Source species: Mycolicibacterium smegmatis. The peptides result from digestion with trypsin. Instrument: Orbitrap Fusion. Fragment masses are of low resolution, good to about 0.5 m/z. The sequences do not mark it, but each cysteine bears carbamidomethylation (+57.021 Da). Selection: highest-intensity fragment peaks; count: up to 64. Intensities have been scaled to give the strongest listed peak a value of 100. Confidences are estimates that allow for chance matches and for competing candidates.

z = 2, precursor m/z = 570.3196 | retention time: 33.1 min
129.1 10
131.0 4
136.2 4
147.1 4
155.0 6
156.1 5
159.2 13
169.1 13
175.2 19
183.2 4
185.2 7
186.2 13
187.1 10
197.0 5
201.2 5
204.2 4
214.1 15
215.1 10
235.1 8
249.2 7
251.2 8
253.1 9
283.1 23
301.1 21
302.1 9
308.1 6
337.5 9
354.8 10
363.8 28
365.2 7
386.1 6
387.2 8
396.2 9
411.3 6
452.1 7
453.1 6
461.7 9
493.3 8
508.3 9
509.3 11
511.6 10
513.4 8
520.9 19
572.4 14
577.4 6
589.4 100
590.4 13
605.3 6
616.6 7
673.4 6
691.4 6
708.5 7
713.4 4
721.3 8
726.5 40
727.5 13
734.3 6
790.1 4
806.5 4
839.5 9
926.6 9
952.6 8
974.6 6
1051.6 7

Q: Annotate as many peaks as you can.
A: 175.2 y1; 589.4 y5; 726.5 y6; 363.8 y6++; 839.5 y7; 926.6 y8; 520.9 y9++; 214.1 b2; 301.1 b3; 572.4 y5-NH3; 708.5 y6-H2O; 197.0 b2-NH3; 283.1 b3-H2O; 396.2 b4-H2O; 186.2 a2; 590.4 y5 isotope; 727.5 y6 isotope

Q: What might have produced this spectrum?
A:
* VNSIHPGFIR | 0.99

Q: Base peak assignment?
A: m/z 589.4 represents y5, namely the last 5 residues (PGFIR), charge 1+.

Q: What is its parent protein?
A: 3-alpha-(Or 20-beta)-hydroxysteroid dehydrogenase (MSMEG_3515, A0QY31), residues 177 to 186.

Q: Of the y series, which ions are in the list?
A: y1, y5, y6, y7, y8 and y9.